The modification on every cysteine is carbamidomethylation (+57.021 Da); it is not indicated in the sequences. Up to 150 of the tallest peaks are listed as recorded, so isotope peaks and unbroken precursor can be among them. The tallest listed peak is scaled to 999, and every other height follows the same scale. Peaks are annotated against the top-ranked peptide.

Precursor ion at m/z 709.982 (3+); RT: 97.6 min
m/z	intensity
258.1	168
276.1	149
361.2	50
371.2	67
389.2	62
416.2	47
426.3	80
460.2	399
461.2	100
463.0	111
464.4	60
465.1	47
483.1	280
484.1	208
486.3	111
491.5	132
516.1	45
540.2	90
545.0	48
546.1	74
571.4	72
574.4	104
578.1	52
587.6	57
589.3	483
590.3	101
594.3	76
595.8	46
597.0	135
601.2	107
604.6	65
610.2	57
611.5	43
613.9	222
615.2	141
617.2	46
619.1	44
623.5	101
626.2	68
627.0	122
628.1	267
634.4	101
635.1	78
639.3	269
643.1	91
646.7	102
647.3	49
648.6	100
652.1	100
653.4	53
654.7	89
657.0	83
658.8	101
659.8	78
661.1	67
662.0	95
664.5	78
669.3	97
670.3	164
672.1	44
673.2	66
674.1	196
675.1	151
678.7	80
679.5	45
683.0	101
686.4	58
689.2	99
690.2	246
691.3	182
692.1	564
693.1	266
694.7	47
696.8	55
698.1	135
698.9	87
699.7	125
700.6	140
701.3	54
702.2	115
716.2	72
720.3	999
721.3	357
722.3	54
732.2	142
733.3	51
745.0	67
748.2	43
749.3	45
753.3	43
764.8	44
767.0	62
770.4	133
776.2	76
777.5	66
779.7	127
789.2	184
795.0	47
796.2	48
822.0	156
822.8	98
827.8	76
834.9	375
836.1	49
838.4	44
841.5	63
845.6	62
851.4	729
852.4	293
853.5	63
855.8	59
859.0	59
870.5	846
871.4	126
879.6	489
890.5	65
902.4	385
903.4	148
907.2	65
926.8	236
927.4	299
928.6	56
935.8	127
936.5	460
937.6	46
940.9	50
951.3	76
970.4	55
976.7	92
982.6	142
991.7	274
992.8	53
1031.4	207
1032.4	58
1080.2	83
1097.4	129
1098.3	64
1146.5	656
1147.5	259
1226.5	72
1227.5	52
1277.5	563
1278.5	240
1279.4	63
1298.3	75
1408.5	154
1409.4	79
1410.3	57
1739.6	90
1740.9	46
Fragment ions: 276.1 y(2) | 389.2 y(3) | 460.2 y(4) | 589.3 y(5) | 720.3 y(6) | 851.4 y(7) | 1097.4 y(9) | 1226.5 y(10) | 613.9 y(10)++ | 670.3 y(11)++ | 822.0 y(14)++ | 879.6 y(15)++ | 935.8 y(16)++ | 486.3 b(5) | 601.2 b(6) | 732.2 b(7) | 789.2 b(8) | 902.4 b(9) | 1031.4 b(10) | 1146.5 b(11) | 1277.5 b(12) | 639.3 b(12)++ | 1408.5 b(13) | 770.4 b(14)++ | 834.9 b(15)++ | 1739.6 b(16) | 870.5 b(16)++ | 991.7 b(18)++ | 540.2 y(9)-H2O++ | 258.1 b(3) or y(2)-H2O | 982.6 b(18)-H2O++ or y(8) | 461.2 y(4) M+1 | 590.3 y(5) M+1 | 721.3 y(6) M+1 | 733.3 b(7) M+1 | 852.4 y(7) M+1 | 903.4 b(9) M+1 | 1032.4 b(10) M+1 | 1098.3 y(9) M+1 | 1147.5 b(11) M+1 | 1227.5 y(10) M+1 | 1278.5 b(12) M+1 | 1409.4 b(13) M+1
Proposed sequence: SGLIDDMGIEDMMMEALEK
Confidence: secure, 99%
Mods: none; Formula: C87H146N20O33S4; Bond coverage: 16 of 18; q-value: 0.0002

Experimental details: Digested with trypsin. Acquired with CID fragmentation. Fragments were measured at unit resolution, so match them within 0.5 m/z.